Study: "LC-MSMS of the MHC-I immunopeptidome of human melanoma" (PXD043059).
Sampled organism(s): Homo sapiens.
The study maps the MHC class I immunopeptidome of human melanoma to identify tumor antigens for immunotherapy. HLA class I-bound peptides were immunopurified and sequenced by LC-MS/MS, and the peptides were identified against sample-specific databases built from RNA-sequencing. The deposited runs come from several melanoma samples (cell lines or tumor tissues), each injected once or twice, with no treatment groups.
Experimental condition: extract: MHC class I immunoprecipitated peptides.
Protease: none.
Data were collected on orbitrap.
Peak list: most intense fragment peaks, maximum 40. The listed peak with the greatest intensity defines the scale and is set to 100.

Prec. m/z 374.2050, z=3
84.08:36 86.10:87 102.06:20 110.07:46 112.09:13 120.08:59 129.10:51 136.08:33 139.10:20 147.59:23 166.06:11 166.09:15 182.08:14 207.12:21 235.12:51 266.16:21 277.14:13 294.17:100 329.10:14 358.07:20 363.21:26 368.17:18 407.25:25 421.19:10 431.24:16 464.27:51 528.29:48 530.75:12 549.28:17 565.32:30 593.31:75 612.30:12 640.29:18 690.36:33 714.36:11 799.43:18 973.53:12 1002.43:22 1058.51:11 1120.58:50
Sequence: RHLGEPHKF
Estimated confidence: 99%
Modified residues: none
Calculated monoisotopic mass: 1119.5938 Da
Precursor error: -0.5 ppm
Intensity explained: 69%
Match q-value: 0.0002
From protein: Insulin-induced gene 2 protein (INSIG2, Q9Y5U4)
Location: 93-101
Neutral mass: 1119.593 Da
Peaks accounted for:
84.08  imm K-NH3
86.10  imm L/I
102.06  imm E
110.07  imm H
112.09  imm R-NH3
120.08  imm F
147.59  b2 2+
166.09  y1
207.12  int(PH-CO)
235.12  int(PH)
266.16  int(HK)
277.14  b2-NH3
294.17  b2
363.21  int(PHK)
407.25  b3
431.24  y3
464.27  b4
528.29  y4
565.32  a5
593.31  b5
690.36  b6
714.36  y6